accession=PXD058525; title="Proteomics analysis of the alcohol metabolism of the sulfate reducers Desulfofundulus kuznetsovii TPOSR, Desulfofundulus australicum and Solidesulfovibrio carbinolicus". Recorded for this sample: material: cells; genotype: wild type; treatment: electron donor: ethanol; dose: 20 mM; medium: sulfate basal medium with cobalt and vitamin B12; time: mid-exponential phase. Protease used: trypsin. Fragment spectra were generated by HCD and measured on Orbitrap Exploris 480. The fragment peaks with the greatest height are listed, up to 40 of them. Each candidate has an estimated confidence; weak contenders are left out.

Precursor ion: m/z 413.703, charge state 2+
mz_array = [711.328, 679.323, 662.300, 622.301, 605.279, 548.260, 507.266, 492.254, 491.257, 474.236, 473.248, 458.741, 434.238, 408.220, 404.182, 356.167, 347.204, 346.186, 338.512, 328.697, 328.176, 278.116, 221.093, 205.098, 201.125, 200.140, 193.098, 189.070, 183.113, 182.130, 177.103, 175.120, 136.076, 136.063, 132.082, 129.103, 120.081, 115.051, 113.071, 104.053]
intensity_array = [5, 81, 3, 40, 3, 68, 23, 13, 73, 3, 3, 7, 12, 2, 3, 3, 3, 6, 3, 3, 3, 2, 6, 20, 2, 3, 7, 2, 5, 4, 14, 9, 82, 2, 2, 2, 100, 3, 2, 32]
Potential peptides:
1) FGMGSTAR | probable, 90%
Modifications: none; Molecular formula: C34H55N11O11S; Intensity explained: 60%; Backbone bonds with an ion: 6 of 7; From protein: Chemotaxis protein CheW (C3Y92_11450, A0A4P6HKY9); Location: 68-75; Residues whose order the peaks leave open: T6-A7
Peak annotations:
104.05 imm M
120.08 imm F
175.12 y(1)
177.10 a(2)
189.07 int GM
205.10 b(2)
347.20 y(3)
434.24 y(4)
473.25 y(5)-H2O
474.24 y(5)-NH3
491.26 y(5)
605.28 y(6)-NH3
622.30 y(6)
662.30 y(7)-NH3
679.32 y(7)